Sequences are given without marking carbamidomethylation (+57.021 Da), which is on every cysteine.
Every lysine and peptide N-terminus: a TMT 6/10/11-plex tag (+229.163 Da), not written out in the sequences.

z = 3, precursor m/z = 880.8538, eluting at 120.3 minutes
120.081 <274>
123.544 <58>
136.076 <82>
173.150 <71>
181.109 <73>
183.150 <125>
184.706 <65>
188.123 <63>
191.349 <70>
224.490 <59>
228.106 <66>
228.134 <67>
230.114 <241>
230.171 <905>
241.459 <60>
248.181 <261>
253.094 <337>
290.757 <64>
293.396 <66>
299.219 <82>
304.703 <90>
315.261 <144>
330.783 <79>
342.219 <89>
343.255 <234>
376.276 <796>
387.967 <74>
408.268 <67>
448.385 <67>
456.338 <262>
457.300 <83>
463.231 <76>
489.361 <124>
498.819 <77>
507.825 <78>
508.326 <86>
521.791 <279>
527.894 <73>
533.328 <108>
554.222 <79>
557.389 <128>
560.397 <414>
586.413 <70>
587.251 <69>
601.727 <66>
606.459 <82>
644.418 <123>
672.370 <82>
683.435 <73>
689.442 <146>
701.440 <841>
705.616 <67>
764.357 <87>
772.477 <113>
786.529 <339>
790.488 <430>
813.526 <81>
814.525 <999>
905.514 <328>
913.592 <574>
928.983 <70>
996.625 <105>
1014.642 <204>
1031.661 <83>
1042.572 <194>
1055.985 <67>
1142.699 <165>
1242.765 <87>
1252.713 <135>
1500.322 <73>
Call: LLTSGIVTQVFPLHDTEALK (prob. 0.99)
Formula: C116[13C]8H204N26[15N]2O34 | Theoretical neutral mass: 2639.5304 Da | Mass error: +3.5 ppm | Backbone bonds with an ion: 17 of 19 | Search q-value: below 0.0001 | Protein: Anoctamin-10 (Ano10, Q8BH79) | Organism: Mus musculus | Measured neutral mass: 2639.540 Da
Explained peaks:
- 814.525: b6
- 230.171: intact tag
- 701.440: b5
- 376.276: y1
- 913.592: b7
- 790.488: y5
- 560.397: y3
- 786.529: a6
- 253.094: int. HD
- 905.514: y6
- 521.791: y7²⁺
- 120.081: imm. F
- 456.338: b2
- 230.114: int. TQ
- 343.255: b1
- 1014.642: b8
- 1042.572: y7
- 1142.699: b9
- 689.442: y4
- 315.261: a1
- 1252.713: y9
- 557.389: b3
- 489.361: y2
- 644.418: b4
- 772.477: y5-H2O
- 996.625: b8-H2O
- 463.231: int. PLHD
- 683.435: b5-H2O
- 228.134: int. QV

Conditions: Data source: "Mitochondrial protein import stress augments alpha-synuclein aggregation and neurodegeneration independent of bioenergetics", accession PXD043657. The material is from Mus musculus. The protease used was trypsin. The measurements were made on Orbitrap Fusion Lumos.